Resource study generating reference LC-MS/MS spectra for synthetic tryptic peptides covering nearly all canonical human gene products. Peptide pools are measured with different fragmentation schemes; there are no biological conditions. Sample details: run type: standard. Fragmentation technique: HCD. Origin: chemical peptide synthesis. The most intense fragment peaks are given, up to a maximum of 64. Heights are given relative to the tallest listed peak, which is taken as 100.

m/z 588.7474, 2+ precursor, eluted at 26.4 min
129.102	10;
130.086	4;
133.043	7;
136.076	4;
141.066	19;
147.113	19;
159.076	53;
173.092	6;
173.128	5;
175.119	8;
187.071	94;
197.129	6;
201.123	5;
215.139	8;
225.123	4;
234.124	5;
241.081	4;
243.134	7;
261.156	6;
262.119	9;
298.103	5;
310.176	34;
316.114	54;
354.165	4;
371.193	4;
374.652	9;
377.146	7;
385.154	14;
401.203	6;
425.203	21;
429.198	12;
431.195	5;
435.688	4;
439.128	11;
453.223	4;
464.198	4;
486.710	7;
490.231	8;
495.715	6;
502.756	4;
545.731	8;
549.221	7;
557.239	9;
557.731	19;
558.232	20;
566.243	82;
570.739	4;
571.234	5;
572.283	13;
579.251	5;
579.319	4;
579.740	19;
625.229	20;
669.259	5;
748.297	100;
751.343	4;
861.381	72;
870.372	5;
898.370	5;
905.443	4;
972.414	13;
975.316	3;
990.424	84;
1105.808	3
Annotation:
147.113	y1
310.176	y2
425.203	y3
748.297	y5
374.652	y5(2+)
861.381	y6
431.195	y6(2+)
990.424	y7
495.715	y7(2+)
187.071	b2
316.114	b3
429.198	b4
129.102	y1-H2O
130.086	y1-NH3
571.234	y4-NH3
972.414	y7-H2O
486.710	y7-H2O(2+)
298.103	b3-H2O
159.076	a2
401.203	a4
579.740	precursor-H2O(2+)
215.139	int EL-CO
225.123	int EL-H2O
243.134	int EL
439.128	int C(+57.02)YD
133.043	Imm-C(cam)
136.076	Imm-Y
Top candidate: GEELC(+57.02)YDYK
P(correct): 0.99
Modified residues: carbamidomethylation on C5
Monoisotopic mass: 1175.4805 Da
Error: -0.2 ppm
Explained intensity: 66%
Backbone bonds with an ion: 6 of 8
Stretches of unproven order: G1-E2, C5-Y6